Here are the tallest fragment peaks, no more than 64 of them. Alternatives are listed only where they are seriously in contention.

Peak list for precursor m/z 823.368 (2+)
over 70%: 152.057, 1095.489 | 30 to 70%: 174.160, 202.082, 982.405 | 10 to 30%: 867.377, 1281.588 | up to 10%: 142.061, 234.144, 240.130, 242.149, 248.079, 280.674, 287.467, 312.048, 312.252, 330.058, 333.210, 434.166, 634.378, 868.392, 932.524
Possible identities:
1. SNYSVIDNEFGNMR (90%)
Monoisotopic mass: 1644.7202 Da
Intensity explained: 49%
Neutral mass: 1644.721 Da
Residues the ladder does not order: S1-N2, S4-V5, N8-R14
Assigned peaks:
867.377: y7
982.405: y8 +D
1095.489: y9 +I
1281.588: y11 +SV
202.082: b2 +SN
434.166: b4-H2O

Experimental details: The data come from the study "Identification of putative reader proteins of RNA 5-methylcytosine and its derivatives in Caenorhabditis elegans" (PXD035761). The sample under study is from Caenorhabditis elegans. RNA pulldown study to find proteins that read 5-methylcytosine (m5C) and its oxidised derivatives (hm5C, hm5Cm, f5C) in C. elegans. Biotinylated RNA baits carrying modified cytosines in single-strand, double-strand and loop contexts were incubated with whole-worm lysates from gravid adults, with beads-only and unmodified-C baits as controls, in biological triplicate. Sample details: material: whole worm lysate, RNA bait pulldown; time: gravid adult; medium: NGM plates with E. coli HB101. Enzyme: trypsin. Acquired on Q Exactive. Processing: isotope clusters collapsed and converted to charge 1; other peaks left as measured.